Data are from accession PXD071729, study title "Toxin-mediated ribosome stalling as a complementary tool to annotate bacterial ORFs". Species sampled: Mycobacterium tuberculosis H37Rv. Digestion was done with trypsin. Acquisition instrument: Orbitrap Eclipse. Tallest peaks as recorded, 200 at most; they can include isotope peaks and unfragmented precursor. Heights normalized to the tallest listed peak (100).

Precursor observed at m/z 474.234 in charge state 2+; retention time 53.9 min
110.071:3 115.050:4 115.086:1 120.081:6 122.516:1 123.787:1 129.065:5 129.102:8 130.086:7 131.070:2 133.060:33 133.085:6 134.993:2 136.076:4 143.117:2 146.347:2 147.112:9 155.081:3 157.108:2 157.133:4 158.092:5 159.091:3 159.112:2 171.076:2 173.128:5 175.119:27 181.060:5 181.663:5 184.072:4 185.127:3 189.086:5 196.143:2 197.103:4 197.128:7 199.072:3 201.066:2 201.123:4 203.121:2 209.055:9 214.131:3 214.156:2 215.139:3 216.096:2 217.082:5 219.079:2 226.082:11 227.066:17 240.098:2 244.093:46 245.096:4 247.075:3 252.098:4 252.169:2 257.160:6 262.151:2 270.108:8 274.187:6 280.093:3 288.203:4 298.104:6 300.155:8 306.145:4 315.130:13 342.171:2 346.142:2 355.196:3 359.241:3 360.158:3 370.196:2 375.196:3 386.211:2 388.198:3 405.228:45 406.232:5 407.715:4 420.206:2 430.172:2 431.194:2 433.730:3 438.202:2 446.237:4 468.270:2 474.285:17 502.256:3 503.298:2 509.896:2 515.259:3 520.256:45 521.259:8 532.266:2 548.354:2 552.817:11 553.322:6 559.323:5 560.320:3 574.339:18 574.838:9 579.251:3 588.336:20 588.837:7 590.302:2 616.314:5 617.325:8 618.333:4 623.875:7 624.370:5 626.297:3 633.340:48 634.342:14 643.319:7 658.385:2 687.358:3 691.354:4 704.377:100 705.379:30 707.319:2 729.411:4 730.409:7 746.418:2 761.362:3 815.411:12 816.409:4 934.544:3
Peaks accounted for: 175.119 [y1], 274.187 [y2], 405.228 [y3], 520.256 [y4], 633.340 [y5], 704.377 [y6], 244.093 [b2], 315.130 [b3], 157.108 [y1-H2O], 158.092 [y1-NH3], 257.160 [y2-NH3], 388.198 [y3-NH3], 616.314 [y5-NH3], 815.411 [y7-NH3], 407.715 [y7-H2O++], 226.082 [b2-H2O], 227.066 [b2-NH3], 298.104 [b3-NH3], 216.096 [a2], 157.133 [int AL-CO], 185.127 [int AL], 219.079 [int DM-CO], 247.075 [int DM], 300.155 [int ALD], 346.142 [int DMV], 360.158 [int LDM], 431.194 [int ALDM], 245.096 [b2 13C], 406.232 [y3 13C], 521.259 [y4 13C], 634.342 [y5 13C], 705.379 [y6 13C], 816.409 [y7-NH3 13C]
Assignment: DQALDMVR
Conf.: 0.99
Close rivals: n/a
Modified residues: none; Molecular formula: C38H66N12O14S; Calculated monoisotopic mass: 946.4542 Da; From protein: Protein translocase subunit SecA 1 (secA1, P9WGP5); Residues: 670-677; Species: Mycobacterium tuberculosis; Observed mass: 946.453 Da